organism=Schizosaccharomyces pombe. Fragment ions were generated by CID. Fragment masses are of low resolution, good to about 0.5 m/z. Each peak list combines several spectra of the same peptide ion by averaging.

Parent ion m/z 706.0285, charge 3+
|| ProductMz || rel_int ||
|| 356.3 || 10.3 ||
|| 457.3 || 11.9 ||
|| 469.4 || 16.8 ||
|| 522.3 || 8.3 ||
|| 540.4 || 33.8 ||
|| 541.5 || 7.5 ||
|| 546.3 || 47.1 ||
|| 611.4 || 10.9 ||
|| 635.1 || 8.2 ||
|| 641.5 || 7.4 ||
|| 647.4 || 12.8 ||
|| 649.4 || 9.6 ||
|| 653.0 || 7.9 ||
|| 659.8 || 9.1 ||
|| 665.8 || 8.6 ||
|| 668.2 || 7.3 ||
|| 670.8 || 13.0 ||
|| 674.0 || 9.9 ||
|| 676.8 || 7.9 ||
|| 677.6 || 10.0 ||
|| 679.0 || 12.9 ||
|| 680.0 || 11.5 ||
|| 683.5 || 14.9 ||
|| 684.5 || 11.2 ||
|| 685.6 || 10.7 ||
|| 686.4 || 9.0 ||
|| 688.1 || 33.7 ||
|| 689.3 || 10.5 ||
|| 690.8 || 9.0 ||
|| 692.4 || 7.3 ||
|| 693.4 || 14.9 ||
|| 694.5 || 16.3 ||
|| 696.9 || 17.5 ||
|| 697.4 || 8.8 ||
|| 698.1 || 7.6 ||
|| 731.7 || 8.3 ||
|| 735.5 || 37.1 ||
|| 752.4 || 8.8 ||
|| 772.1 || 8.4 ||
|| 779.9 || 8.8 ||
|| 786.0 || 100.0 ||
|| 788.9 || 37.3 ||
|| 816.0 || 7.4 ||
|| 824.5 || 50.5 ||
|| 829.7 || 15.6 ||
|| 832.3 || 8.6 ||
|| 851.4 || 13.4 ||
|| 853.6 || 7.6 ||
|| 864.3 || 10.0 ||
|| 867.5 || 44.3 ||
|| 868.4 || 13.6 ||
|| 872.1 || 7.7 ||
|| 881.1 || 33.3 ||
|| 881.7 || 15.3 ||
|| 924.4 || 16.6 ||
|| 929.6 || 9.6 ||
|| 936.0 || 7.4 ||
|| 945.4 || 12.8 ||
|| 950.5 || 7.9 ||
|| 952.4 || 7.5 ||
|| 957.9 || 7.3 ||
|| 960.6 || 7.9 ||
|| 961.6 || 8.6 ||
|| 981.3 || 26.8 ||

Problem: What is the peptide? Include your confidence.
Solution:
#1 GLVLYTPNQYVEQAALEAH [confident]

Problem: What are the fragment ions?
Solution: y3 at 356.3, y4 at 469.4, y5 at 540.4, y6 at 611.4, y8 at 868.4, y13++ at 735.5, y14++ at 786.0, y15++ at 867.5, b5 at 546.3, b6 at 647.4, b14++ at 788.9, b15++ at 824.5, b16++ at 881.1, b18++ at 981.3, y5-H2O at 522.3, y8-NH3 at 851.4, y9-NH3 at 950.5, b16-H2O++ at 872.1, y5 13C at 541.5

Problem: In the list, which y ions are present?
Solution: y3, y4, y5, y6, y8, y13, y14 and y15.